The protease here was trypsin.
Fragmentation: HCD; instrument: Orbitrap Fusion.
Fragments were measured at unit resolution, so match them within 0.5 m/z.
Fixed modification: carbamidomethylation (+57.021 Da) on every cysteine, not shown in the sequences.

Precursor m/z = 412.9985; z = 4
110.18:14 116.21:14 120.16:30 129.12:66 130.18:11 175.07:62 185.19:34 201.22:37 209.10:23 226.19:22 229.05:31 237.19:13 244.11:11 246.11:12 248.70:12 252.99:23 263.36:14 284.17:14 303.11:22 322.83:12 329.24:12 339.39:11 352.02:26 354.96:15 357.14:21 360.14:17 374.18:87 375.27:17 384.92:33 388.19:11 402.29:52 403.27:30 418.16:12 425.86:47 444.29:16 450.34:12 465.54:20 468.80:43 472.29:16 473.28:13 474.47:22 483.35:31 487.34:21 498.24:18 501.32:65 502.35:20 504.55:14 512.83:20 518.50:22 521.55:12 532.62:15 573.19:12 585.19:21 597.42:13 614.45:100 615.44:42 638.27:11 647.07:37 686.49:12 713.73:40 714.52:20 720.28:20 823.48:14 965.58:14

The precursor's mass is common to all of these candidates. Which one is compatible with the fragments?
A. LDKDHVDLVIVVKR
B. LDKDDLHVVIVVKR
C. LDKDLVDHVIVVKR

The answer is LDKDLVDHVIVVKR, option C.

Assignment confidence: 99%
What each peak is:
| m/z | ion |
|---|---|
| 110.18 | immonium H |
| 175.07 | y1 |
| 201.22 | a2 |
| 229.05 | b2 |
| 303.11 | y2 |
| 322.83 | y8^3 |
| 329.24 | a3 |
| 357.14 | b3 |
| 402.29 | y3 |
| 425.86 | y7^2 |
| 468.80 | b8^2 |
| 472.29 | b4 |
| 474.47 | y12^3 or y8-18^2 |
| 483.35 | y8^2 or y4-18 |
| 501.32 | y4 |
| 502.35 | y4 isotope |
| 518.50 | b9^2 |
| 597.42 | y5-17 |
| 614.45 | y5 |
| 615.44 | y5 isotope |
| 647.07 | y11^2 |
| 965.58 | y8 |